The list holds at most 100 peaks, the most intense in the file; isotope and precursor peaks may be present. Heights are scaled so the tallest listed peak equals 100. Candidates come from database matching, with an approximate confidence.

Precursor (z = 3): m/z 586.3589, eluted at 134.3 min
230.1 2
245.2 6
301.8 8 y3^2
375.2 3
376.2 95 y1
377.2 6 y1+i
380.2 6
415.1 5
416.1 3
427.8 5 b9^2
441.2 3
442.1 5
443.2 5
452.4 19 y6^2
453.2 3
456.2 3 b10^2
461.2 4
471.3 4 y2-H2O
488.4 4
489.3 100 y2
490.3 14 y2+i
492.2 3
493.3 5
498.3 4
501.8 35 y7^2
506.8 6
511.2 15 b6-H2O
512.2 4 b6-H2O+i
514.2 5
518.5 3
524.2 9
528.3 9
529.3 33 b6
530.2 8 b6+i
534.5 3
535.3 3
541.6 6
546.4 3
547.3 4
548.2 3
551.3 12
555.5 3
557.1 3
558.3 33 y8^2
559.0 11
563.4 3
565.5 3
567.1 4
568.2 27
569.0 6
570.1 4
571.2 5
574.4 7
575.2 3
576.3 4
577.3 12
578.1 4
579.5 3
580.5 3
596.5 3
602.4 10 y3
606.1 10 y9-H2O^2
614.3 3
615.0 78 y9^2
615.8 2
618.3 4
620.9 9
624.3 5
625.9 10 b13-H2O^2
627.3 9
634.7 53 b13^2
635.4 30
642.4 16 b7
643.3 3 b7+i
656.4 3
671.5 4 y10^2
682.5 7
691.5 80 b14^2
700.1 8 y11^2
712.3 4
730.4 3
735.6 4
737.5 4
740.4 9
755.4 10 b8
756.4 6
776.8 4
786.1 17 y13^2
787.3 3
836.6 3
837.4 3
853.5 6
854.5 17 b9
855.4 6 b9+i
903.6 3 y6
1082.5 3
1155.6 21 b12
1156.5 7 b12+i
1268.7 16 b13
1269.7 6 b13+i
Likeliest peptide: SVTAGIIIVGDEILK[TMT6plex]
Estimated probability: 0.99
Other candidates: none
Mods: a TMT 6/10/11-plex tag on K15 | Precursor error: -0.0 ppm | Share of listed intensity explained: 68% | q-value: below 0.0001 | Organism: Homo sapiens | Residues the ladder does not order: S1-V2, T3-A4, D11-E12

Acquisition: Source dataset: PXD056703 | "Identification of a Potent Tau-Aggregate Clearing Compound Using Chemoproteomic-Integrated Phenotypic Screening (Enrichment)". Sample: Homo sapiens. Recorded for this sample: strain: SH-SY5Y; material: cell lysate; extract: streptavidin enrichment of probe-labelled proteins. Proteins were proteolysed with trypsin. Mass spectrometer: Orbitrap Fusion Lumos. Fragmentation method: CID. Fragment masses are of low resolution, good to about 0.5 m/z.